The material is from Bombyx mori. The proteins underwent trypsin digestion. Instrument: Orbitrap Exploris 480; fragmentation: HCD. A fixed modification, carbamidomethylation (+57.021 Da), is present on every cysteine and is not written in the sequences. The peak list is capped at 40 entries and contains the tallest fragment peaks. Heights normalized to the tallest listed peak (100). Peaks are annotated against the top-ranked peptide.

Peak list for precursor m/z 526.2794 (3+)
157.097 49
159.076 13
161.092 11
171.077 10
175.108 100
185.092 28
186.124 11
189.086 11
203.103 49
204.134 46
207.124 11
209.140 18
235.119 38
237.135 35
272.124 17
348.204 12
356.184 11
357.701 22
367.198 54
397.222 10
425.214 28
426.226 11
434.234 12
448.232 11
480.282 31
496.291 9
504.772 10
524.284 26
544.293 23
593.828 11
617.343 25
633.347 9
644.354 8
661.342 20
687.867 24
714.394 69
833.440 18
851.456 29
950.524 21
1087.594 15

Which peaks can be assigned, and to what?
204.134 = y2 +GK, 367.198 = y3 +Y, 480.282 = y4 +L, 617.343 = y5 +H, 714.394 = y6 +P, 357.701 = y6++, 851.456 = y7 +H, 426.226 = y7++, 950.524 = y8 +V, 544.293 = y9++ +H, 593.828 = y10++ +V, 644.354 = y11++ +T, 687.867 = y12++ +S, 203.103 = b2 +TT, 186.124 = y2-H2O, 185.092 = b2-H2O, 272.124 = b3-H2O, 175.108 = a2, 161.092 = internal-TS-CO, 171.077 = internal-TS-H2O, 189.086 = internal-TS, 207.124 = internal-HP-CO, 209.140 = internal-VH-CO, 235.119 = internal-HP, 237.135 = internal-VH, 348.204 = internal-PHL, 425.214 = internal-STVH

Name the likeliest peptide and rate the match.
TTSTVHVHPHLYGK
Conf.: near certain

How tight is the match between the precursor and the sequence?
+0.4 ppm, based on a calculated m/z of 526.2792.

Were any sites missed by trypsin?
No site was missed.

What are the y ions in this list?
y2, y3, y4, y5, y6, y7, y8, y9, y10, y11 and y12.

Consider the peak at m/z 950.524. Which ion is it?
The peak at m/z 950.524 is y8: the last 8 residues (VHPHLYGK), charge 1+.